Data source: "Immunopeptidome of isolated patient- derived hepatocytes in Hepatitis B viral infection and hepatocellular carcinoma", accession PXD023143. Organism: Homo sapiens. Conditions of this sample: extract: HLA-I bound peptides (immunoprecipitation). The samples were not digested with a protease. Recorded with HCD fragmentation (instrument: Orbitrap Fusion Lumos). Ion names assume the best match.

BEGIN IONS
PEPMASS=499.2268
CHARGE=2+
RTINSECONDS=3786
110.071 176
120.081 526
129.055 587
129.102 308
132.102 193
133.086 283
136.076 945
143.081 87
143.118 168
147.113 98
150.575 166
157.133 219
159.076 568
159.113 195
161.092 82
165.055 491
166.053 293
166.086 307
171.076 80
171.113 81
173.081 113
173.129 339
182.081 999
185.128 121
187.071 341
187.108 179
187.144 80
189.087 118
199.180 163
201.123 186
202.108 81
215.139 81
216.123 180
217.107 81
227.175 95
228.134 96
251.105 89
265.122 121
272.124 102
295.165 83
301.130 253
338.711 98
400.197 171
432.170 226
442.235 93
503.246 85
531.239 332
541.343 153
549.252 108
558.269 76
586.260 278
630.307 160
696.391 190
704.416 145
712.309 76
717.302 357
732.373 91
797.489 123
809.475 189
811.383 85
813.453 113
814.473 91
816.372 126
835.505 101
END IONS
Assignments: y1 182.08, y4 549.25, y5 712.31, y6 811.38, b2 187.07, b5 586.26, b6 717.30, b7 816.37, y4-H2O 531.24, a2 159.08, a5 558.27, int VYH 400.20, int YHM 432.17, imm. H 110.07, imm. Y 136.08
First choice: DAVYHMVY
Estimated probability: 0.99
Lower-ranked matches: nothing close
Mass error: +1.5 ppm | Intensity explained: 37% | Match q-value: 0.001 | Protein's organism: Homo sapiens | Measured neutral mass: 996.439 Da | Stretches of unproven order: D1-A2